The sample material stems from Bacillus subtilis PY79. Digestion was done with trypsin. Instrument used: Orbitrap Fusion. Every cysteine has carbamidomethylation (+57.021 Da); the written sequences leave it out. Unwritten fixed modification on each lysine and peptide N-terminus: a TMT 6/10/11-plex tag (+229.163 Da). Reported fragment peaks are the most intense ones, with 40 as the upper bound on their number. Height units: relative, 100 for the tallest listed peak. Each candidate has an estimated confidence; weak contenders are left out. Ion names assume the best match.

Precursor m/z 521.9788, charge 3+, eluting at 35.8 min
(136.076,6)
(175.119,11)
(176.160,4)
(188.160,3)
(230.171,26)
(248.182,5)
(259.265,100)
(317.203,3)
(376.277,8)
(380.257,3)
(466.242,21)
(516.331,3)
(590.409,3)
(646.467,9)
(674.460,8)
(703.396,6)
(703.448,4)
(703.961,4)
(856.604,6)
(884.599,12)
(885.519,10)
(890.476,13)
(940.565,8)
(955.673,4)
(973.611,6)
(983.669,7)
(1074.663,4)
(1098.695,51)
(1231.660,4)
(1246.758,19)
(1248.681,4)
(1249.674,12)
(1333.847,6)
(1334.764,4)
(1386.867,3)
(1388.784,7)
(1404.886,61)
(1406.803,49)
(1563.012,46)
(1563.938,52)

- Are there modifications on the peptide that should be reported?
  The answer is no.

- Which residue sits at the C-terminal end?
  R, arginine.

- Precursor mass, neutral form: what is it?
  Computed: 1562.915 Da. Method: (m/z − 1.00728) × 3.

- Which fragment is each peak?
  136.076 -> imm. Y; 175.119 -> y1+; 230.171 -> whole tag; 317.203 -> b1+; 466.242 -> y3+; 646.467 -> a2+; 674.460 -> b2+; 856.604 -> a4+; 884.599 -> b4+; 890.476 -> y7+; 955.673 -> a5+; 983.669 -> b5+; 1098.695 -> b6+; 1563.938 -> parent+

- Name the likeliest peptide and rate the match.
    SKPLVDYQR [very high, 99%]

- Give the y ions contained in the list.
  y1, y3 and y7.